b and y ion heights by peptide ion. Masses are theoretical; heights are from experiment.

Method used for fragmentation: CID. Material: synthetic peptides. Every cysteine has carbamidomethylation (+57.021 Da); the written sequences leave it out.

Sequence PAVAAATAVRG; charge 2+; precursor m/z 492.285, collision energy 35
mz 169.10 abundance 0.35 annotation b2+
mz 232.14 abundance 0.09 annotation y2+
mz 252.15 abundance 0.01 annotation y5++
mz 268.17 abundance 0.50 annotation b3+
mz 287.67 abundance 0.01 annotation y6++
mz 323.19 abundance 0.01 annotation y7++
mz 331.21 abundance 0.20 annotation y3+
mz 339.20 abundance 0.37 annotation b4+
mz 358.71 abundance 0.01 annotation y8++
mz 402.25 abundance 0.33 annotation y4+
mz 408.24 abundance 0.03 annotation y9++
mz 410.24 abundance 0.51 annotation b5+
mz 443.76 abundance 0.01 annotation y10++
mz 454.77 abundance 0.59 annotation b10++
mz 481.28 abundance 0.22 annotation b6+
mz 503.29 abundance 0.61 annotation y5+
mz 574.33 abundance 0.92 annotation y6+
mz 582.32 abundance 0.12 annotation b7+
mz 645.37 abundance 0.92 annotation y7+
mz 653.36 abundance 0.07 annotation b8+
mz 716.40 abundance 1.00 annotation y8+
mz 752.43 abundance 0.07 annotation b9+
mz 815.47 abundance 0.67 annotation y9+
mz 886.51 abundance 0.11 annotation y10+
mz 908.53 abundance 0.01 annotation b10+

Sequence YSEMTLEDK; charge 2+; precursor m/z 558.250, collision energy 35
mz 251.10 abundance 0.28 annotation b2+
mz 262.14 abundance 0.12 annotation y2+
mz 303.16 abundance 0.01 annotation y5++
mz 380.15 abundance 0.11 annotation b3+
mz 391.18 abundance 0.12 annotation y3+
mz 433.20 abundance 0.02 annotation y7++
mz 476.72 abundance 0.02 annotation y8++
mz 504.27 abundance 0.17 annotation y4+
mz 511.19 abundance 0.09 annotation b4+
mz 605.31 abundance 0.36 annotation y5+
mz 612.23 abundance 0.04 annotation b5+
mz 725.32 abundance 0.04 annotation b6+
mz 736.35 abundance 0.47 annotation y6+
mz 854.36 abundance 0.05 annotation b7+
mz 865.40 abundance 1.00 annotation y7+
mz 952.43 abundance 0.33 annotation y8+
mz 969.39 abundance 0.05 annotation b8+

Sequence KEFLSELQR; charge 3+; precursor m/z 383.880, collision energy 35
mz 152.09 abundance 0.01 annotation y2++
mz 175.12 abundance 0.14 annotation y1+
mz 203.11 abundance 0.01 annotation b3++
mz 208.63 abundance 0.26 annotation y3++
mz 258.14 abundance 0.02 annotation b2+
mz 259.65 abundance 0.04 annotation b4++
mz 273.16 abundance 0.13 annotation y4++
mz 303.17 abundance 1.00 annotation b5++
mz 303.18 abundance 1.00 annotation y2+
mz 316.67 abundance 0.28 annotation y5++
mz 367.69 abundance 0.32 annotation b6++
mz 373.21 abundance 0.06 annotation y6++
mz 405.21 abundance 0.12 annotation b3+
mz 416.26 abundance 0.84 annotation y3+
mz 424.23 abundance 0.33 annotation b7++
mz 446.75 abundance 0.02 annotation y7++
mz 488.26 abundance 0.09 annotation b8++
mz 511.27 abundance 0.05 annotation y8++
mz 518.30 abundance 0.57 annotation b4+
mz 545.30 abundance 0.31 annotation y4+
mz 605.33 abundance 0.20 annotation b5+
mz 632.34 abundance 0.08 annotation y5+
mz 734.37 abundance 0.30 annotation b6+
mz 847.46 abundance 0.01 annotation b7+
mz 892.49 abundance 0.01 annotation y7+

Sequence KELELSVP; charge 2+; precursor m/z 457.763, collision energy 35
mz 215.14 abundance 0.03 annotation y2+
mz 258.14 abundance 0.01 annotation b2+
mz 302.17 abundance 0.02 annotation y3+
mz 307.18 abundance 0.01 annotation b5++
mz 371.23 abundance 0.02 annotation b3+
mz 400.23 abundance 0.08 annotation b7++
mz 415.26 abundance 0.03 annotation y4+
mz 500.27 abundance 0.02 annotation b4+
mz 544.30 abundance 0.01 annotation y5+
mz 613.36 abundance 0.06 annotation b5+
mz 657.38 abundance 0.01 annotation y6+
mz 700.39 abundance 0.05 annotation b6+
mz 786.42 abundance 0.01 annotation y7+
mz 799.46 abundance 1.00 annotation b7+

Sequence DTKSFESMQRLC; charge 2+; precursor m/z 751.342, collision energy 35
mz 217.08 abundance 0.01 annotation b2+
mz 292.13 abundance 0.04 annotation y2+
mz 345.18 abundance 0.04 annotation b3+
mz 354.66 abundance 0.01 annotation b6++
mz 398.18 abundance 0.01 annotation b7++
mz 432.21 abundance 0.08 annotation b4+
mz 448.23 abundance 0.15 annotation y3+
mz 462.21 abundance 0.01 annotation y7++
mz 576.29 abundance 0.21 annotation y4+
mz 579.26 abundance 0.07 annotation y9++
mz 579.28 abundance 0.07 annotation b5+
mz 605.78 abundance 0.18 annotation b10++
mz 662.32 abundance 0.32 annotation b11++
mz 693.83 abundance 1.00 annotation y11++
mz 707.33 abundance 0.22 annotation y5+
mz 708.32 abundance 0.26 annotation b6+
mz 794.36 abundance 0.61 annotation y6+
mz 795.35 abundance 0.18 annotation b7+
mz 923.41 abundance 0.46 annotation y7+
mz 926.39 abundance 0.05 annotation b8+
mz 1054.45 abundance 0.06 annotation b9+
mz 1070.48 abundance 0.47 annotation y8+
mz 1157.51 abundance 0.82 annotation y9+
mz 1210.55 abundance 0.09 annotation b10+
mz 1285.60 abundance 0.02 annotation y10+
mz 1323.64 abundance 0.07 annotation b11+
mz 1386.65 abundance 0.01 annotation y11+

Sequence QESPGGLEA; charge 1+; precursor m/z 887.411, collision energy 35
mz 258.11 abundance 0.01 annotation b2+
mz 332.18 abundance 0.01 annotation y3+
mz 345.14 abundance 0.01 annotation b3+
mz 389.20 abundance 0.01 annotation y4+
mz 442.19 abundance 0.01 annotation b4+
mz 446.22 abundance 0.01 annotation y5+
mz 499.21 abundance 0.01 annotation b5+
mz 543.28 abundance 1.00 annotation y6+
mz 556.24 abundance 0.01 annotation b6+
mz 630.31 abundance 0.26 annotation y7+
mz 669.32 abundance 0.16 annotation b7+
mz 759.35 abundance 0.02 annotation y8+
mz 798.36 abundance 0.33 annotation b8+

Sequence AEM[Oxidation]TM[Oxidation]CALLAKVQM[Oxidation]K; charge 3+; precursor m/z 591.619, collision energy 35
mz 201.09 abundance 0.16 annotation b2+
mz 261.14 abundance 0.01 annotation y4++
mz 294.15 abundance 0.02 annotation y2+
mz 325.19 abundance 0.02 annotation y5++
mz 348.12 abundance 0.09 annotation b3+
mz 360.71 abundance 0.04 annotation y6++
mz 417.25 abundance 0.14 annotation y7++
mz 422.21 abundance 0.02 annotation y3+
mz 449.17 abundance 0.04 annotation b4+
mz 473.79 abundance 0.08 annotation y8++
mz 509.31 abundance 0.08 annotation y9++
mz 521.28 abundance 0.09 annotation y4+
mz 596.21 abundance 0.01 annotation b5+
mz 649.37 abundance 0.09 annotation y5+
mz 662.84 abundance 0.28 annotation y11++
mz 676.32 abundance 0.02 annotation b12++
mz 713.37 abundance 1.00 annotation y12++
mz 720.41 abundance 0.12 annotation y6+
mz 740.35 abundance 0.02 annotation b13++
mz 756.24 abundance 0.03 annotation b6+
mz 813.87 abundance 0.02 annotation b14++
mz 827.27 abundance 0.03 annotation b7+
mz 833.49 abundance 0.08 annotation y7+
mz 851.41 abundance 0.04 annotation y14++
mz 940.36 abundance 0.04 annotation b8+
mz 946.58 abundance 0.02 annotation y8+
mz 1017.61 abundance 0.01 annotation y9+
mz 1053.44 abundance 0.02 annotation b9+
mz 1124.48 abundance 0.01 annotation b10+
mz 1177.64 abundance 0.01 annotation y10+
mz 1252.57 abundance 0.01 annotation b11+
mz 1324.68 abundance 0.01 annotation y11+
mz 1351.64 abundance 0.01 annotation b12+
mz 1425.73 abundance 0.01 annotation y12+
mz 1479.70 abundance 0.01 annotation b13+

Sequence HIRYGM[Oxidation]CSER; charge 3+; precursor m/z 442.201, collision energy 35
mz 126.08 abundance 0.01 annotation b2++
mz 175.12 abundance 0.39 annotation y1+
mz 196.10 abundance 0.01 annotation y3++
mz 204.13 abundance 0.06 annotation b3++
mz 251.15 abundance 0.11 annotation b2+
mz 276.12 abundance 0.03 annotation y4++
mz 285.66 abundance 0.03 annotation b4++
mz 304.16 abundance 0.04 annotation y2+
mz 314.17 abundance 0.14 annotation b5++
mz 349.63 abundance 0.10 annotation y5++
mz 378.14 abundance 0.15 annotation y6++
mz 391.19 abundance 0.17 annotation y3+
mz 407.25 abundance 0.42 annotation b3+
mz 459.68 abundance 0.06 annotation y7++
mz 467.70 abundance 0.08 annotation b7++
mz 511.22 abundance 0.14 annotation b8++
mz 537.73 abundance 0.49 annotation y8++
mz 551.22 abundance 0.11 annotation y4+
mz 570.31 abundance 0.09 annotation b4+
mz 575.74 abundance 0.82 annotation b9++
mz 594.27 abundance 1.00 annotation y9++
mz 627.34 abundance 0.22 annotation b5+
mz 698.26 abundance 0.03 annotation y5+
mz 755.28 abundance 0.05 annotation y6+
mz 774.37 abundance 0.01 annotation b6+
mz 918.34 abundance 0.01 annotation y7+
mz 1150.48 abundance 0.01 annotation b9+